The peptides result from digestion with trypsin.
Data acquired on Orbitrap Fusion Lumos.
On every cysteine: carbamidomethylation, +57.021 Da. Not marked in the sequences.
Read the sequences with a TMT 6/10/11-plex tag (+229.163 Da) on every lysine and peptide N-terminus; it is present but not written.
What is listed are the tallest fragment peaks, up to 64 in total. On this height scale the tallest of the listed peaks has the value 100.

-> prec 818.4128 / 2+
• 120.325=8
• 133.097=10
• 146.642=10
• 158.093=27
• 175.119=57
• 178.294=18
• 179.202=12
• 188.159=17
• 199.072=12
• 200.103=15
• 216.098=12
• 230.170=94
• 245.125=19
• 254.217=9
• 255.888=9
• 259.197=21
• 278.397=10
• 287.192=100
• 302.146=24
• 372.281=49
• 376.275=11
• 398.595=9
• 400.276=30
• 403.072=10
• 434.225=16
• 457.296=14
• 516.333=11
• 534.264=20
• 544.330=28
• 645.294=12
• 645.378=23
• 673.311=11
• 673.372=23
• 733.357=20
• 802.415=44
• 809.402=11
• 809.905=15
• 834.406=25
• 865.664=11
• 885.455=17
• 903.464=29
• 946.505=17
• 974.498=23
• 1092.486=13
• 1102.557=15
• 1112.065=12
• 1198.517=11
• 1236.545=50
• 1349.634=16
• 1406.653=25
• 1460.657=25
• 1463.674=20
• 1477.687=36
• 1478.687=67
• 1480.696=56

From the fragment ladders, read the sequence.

Given a precursor m/z of 818.4128 and a charge of 2+, the neutral mass equals 1634.811 Da.

y series | from C-terminus | start H2O + H+ (19.018):
y1 175.119: +156.101 = R
y? 534.264: +359.145 = residues not identified by this step
y? 733.357: +199.093 = a mass that would fit A + Q
y? 834.406: +101.049 = T
y? 1092.486: +258.080 = maybe E + E
y? 1236.545: +144.059 = a mass that would fit G + S
y? 1349.634: +113.089 = L/I
The last y ion falls 286.18 short of MH+, which corresponds to G with the terminal +229.16

In the b series, reading runs from the N-terminus and begins at a proton (1.007):
b1 287.192: +286.185 = G with the terminal +229.16
b2 400.276: +113.084 = L/I
b3 457.296: +57.020 = G
b4 544.330: +87.034 = S
b5 673.372: +129.042 = E
b6 802.415: +129.043 = E
b7 903.464: +101.049 = T
b8 974.498: +71.034 = A
b9 1102.557: +128.059 = Q

That gives GLGSEETAQ[gap 359.145]R; these steps do not settle the rest. I and L are not distinguished.

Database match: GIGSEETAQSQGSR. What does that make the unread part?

359.145 = SQGS (calculated 359.144)
Total: 1634.806 Da calculated, 1634.811 Da from the precursor.

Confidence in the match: 0.99
Peak assignments: 158.093 -> y1-NH3, 175.119 -> y1, 200.103 -> AQ internal, 216.098 -> QS internal, 230.170 -> whole tag, 245.125 -> y2-NH3, 259.197 -> a1, 287.192 -> b1, 302.146 -> y3-NH3, 372.281 -> a2, 400.276 -> b2, 457.296 -> b3, 516.333 -> a4, 534.264 -> y5, 544.330 -> b4, 645.294 -> y6-NH3, 645.378 -> a5, 673.372 -> b5, 733.357 -> y7, 802.415 -> b6, 809.402 -> precursor-H2O(2+), 809.905 -> precursor-NH3(2+), 834.406 -> y8, 885.455 -> b7-H2O, 903.464 -> b7, 946.505 -> a8, 974.498 -> b8, 1092.486 -> y10, 1102.557 -> b9, 1236.545 -> y12, 1349.634 -> y13